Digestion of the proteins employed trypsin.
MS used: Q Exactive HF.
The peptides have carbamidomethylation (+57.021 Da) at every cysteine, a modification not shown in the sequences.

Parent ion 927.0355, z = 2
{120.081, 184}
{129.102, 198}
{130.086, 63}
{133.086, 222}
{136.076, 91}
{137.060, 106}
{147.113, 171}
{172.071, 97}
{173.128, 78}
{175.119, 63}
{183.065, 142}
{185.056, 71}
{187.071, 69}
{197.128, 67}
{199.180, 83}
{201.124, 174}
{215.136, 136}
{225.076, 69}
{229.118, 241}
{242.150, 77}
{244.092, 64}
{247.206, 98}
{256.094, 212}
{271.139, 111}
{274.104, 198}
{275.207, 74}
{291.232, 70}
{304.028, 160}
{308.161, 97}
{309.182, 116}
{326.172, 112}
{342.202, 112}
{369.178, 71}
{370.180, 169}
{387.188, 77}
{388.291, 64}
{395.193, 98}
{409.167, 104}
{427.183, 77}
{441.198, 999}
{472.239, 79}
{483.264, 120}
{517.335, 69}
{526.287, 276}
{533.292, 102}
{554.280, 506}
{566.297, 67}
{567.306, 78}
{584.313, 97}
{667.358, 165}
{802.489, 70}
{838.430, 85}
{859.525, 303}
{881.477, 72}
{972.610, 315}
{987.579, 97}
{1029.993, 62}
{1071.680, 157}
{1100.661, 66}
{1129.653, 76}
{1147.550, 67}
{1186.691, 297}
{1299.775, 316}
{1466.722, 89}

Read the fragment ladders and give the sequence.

Since the precursor at m/z 927.0355 has charge 2+, its neutral mass is 1852.056 Da.

y ladder (C-terminus first), start = water + proton (19.018):
y1 147.113: +128.095 = K
y2 275.207: +128.094 = K
y3 388.291: +113.084 = L/I
y4 517.335: +129.044 = E
y? 802.489: +285.154 = perhaps E + R, or V + W (order unknown)
y? 859.525: +57.036 = G
y? 972.610: +113.085 = L/I
y? 1071.680: +99.070 = V
y? 1186.691: +115.011 = D
y? 1299.775: +113.084 = L/I
Subtract the last y ion from the whole peptide (MH+): 553.29 = residues left unassigned

b ladder (N-terminus first), start = proton (1.007):
b? 326.172: +325.165 = residues left unassigned
b? 441.198: +115.026 = D
b? 554.280: +113.082 = L/I
b? 667.358: +113.078 = L/I

Sequence with mass gaps: [325.165]DLLDVLG[285.154]ELKK. Read L as L or I.

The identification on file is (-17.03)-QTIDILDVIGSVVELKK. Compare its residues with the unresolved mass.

325.165: (-17.03)-QTI, 325.164 by calculation
285.154: SVV, 285.169 by calculation
The whole peptide comes to 1852.056 Da, against 1852.056 measured.

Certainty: confident
Matched peaks:
y1-H2O 129.102
y1-NH3 130.086
y1 147.113
internal ID-CO 201.124
internal ID 229.118
y2 275.207
b3-H2O 308.161
b3 326.172
internal IDI 342.202
y3 388.291
b4 441.198
y4 517.335
a5 526.287
b5 554.280
b6 667.358
y7 802.489
y8 859.525
b8 881.477
y9 972.610
y10 1071.680
y11 1186.691
y12 1299.775